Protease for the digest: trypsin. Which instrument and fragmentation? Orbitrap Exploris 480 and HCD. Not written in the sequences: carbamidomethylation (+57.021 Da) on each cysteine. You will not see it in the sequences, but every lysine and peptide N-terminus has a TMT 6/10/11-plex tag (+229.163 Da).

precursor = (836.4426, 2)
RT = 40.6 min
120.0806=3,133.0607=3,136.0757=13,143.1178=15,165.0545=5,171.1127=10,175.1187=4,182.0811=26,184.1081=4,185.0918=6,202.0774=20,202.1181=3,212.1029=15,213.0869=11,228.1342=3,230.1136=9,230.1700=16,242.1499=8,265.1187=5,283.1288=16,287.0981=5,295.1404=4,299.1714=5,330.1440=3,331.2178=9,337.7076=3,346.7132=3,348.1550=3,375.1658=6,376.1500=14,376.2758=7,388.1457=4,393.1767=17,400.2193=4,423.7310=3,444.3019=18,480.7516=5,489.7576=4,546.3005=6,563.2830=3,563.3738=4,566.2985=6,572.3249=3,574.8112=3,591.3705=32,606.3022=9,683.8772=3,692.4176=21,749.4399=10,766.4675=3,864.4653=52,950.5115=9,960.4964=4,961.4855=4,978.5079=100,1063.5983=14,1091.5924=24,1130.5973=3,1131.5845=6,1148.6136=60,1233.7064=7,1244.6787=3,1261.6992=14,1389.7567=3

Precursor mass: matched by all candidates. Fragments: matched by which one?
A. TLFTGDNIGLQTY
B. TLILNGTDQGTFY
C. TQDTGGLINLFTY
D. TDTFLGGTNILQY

Chosen: A (TLFTGDNIGLQTY).

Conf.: 0.99
Assignments:
m/z 978.5079: b7
m/z 1148.6136: b9
m/z 864.4653: b6
m/z 591.3705: b3
m/z 182.0811: y1
m/z 1091.5924: b8
m/z 692.4176: b4
m/z 444.3019: b2
m/z 393.1767: y3-H2O
m/z 283.1288: y2
m/z 230.1700: tag ion
m/z 212.1029: internal QT-H2O
m/z 143.1178: internal IG-CO
m/z 1261.6992: b10
m/z 1063.5983: a8
m/z 136.0757: Imm-Y
m/z 749.4399: b5
m/z 171.1127: internal IG
m/z 230.1136: internal QT
m/z 331.2178: b1
m/z 950.5115: a7
m/z 242.1499: internal LQ
m/z 1233.7064: a10
m/z 1131.5845: b9-NH3
m/z 299.1714: internal GLQ
m/z 265.1187: y2-H2O
m/z 287.0981: internal GDN
m/z 388.1457: internal TGDN
m/z 961.4855: b7-NH3
m/z 563.3738: a3
m/z 400.2193: internal GLQT
m/z 960.4964: b7-H2O
m/z 202.1181: internal QT-CO
m/z 120.0806: Imm-F
m/z 563.2830: y5-H2O
m/z 1244.6787: b10-NH3
m/z 1130.5973: b9-H2O
m/z 228.1342: internal NI
m/z 1389.7567: b11